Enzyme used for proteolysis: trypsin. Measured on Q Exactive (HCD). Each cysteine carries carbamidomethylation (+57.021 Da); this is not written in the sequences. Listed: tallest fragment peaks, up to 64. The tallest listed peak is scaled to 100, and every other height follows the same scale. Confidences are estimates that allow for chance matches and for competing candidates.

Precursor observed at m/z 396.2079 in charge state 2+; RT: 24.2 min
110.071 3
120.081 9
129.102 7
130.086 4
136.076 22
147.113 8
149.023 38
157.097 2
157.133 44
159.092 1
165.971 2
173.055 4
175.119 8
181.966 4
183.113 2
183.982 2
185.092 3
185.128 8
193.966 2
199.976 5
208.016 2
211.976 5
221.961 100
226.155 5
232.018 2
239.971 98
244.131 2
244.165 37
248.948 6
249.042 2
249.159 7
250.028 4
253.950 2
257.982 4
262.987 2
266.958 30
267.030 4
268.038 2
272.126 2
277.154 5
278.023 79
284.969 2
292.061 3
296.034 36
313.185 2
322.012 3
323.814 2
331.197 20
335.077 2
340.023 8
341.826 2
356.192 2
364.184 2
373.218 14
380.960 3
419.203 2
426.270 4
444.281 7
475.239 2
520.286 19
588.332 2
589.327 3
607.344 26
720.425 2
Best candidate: DGVFPTR (90%)
Error: +4.9 ppm | Matched intensity: 8% | Bond coverage: 4 of 6 | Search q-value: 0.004
Ions assigned: 175.119 y1, 373.218 y3, 520.286 y4, 173.055 b2, 272.126 b3, 356.192 y3-NH3, 244.131 a3, 120.081 F immonium